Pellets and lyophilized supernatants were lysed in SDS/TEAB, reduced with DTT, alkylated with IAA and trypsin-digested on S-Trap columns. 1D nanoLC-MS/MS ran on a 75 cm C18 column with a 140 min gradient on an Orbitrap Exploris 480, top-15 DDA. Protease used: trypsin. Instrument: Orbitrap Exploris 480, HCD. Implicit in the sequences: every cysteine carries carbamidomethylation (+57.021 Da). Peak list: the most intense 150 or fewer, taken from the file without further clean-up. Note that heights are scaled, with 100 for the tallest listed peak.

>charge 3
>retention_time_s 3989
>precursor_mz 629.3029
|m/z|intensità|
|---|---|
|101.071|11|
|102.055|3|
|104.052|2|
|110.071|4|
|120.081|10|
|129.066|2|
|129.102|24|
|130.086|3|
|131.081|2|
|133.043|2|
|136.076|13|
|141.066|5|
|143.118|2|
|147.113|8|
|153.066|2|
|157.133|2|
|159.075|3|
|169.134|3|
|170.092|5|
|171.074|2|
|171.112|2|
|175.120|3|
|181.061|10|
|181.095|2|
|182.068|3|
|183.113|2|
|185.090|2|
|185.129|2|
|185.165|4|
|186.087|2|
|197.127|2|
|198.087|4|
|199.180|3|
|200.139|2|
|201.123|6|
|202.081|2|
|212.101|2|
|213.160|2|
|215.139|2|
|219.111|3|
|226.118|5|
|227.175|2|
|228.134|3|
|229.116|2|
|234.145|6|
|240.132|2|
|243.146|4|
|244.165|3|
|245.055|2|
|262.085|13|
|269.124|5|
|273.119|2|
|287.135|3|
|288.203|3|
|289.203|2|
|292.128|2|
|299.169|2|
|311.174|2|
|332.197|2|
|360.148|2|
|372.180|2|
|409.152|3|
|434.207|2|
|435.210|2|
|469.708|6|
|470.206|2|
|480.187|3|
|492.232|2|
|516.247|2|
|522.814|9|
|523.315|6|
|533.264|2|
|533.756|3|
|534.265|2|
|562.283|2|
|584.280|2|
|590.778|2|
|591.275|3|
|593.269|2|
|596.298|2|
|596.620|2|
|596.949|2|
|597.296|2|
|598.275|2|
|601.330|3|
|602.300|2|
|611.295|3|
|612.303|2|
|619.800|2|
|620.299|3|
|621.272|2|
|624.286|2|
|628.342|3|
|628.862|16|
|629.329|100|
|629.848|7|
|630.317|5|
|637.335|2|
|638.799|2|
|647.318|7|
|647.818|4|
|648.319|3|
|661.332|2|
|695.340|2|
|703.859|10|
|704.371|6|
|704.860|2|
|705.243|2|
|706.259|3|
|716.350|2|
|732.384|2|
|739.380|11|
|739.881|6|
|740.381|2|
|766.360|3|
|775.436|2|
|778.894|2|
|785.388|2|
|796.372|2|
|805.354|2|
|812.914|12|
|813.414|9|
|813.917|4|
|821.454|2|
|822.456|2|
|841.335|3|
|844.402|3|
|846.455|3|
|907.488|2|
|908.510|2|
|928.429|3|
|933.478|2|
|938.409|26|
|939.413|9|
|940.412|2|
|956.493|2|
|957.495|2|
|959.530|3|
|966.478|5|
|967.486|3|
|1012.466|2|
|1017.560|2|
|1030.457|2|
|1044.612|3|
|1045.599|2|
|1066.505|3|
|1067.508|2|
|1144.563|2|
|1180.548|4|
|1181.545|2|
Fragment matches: y1 147.113; y2 234.145; y4 492.232; y5 621.272; y8 938.409; y8²⁺ 469.708; y9 1066.505; y9²⁺ 533.756; y10 1180.548; y10²⁺ 590.778; y11²⁺ 647.318; y12²⁺ 703.859; y13²⁺ 739.380; y14²⁺ 812.914; b2 262.085; b3 409.152; b4 480.187; b5 593.269; y1-H2O 129.102; y1-NH3 130.086; b2-CH4SO 198.087; int(FAL) 332.197; immonium E 102.055; immonium M 104.052; immonium F 120.081; immonium Y 136.076; y8²⁺ M+1 470.206; y10²⁺ M+1 591.275; y11²⁺ M+1 647.818; y11²⁺ M+2 648.319; y13²⁺ M+1 739.881; y13²⁺ M+2 740.381; y14²⁺ M+1 813.414; y14²⁺ M+2 813.917; y8 M+1 939.413; y8 M+2 940.412; y9 M+1 1067.508; y10 M+1 1181.545
Match: NM(ox)FALLNKPGYEEESK
Certainty: 0.99
PTMs: oxidation on M2 | Molecular formula: C83H128N20O28S | Calculated mass: 1884.8928 Da | Error: -3.1 ppm | Bond coverage: 11 of 15 | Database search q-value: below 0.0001 | Measured neutral mass: 1884.887 Da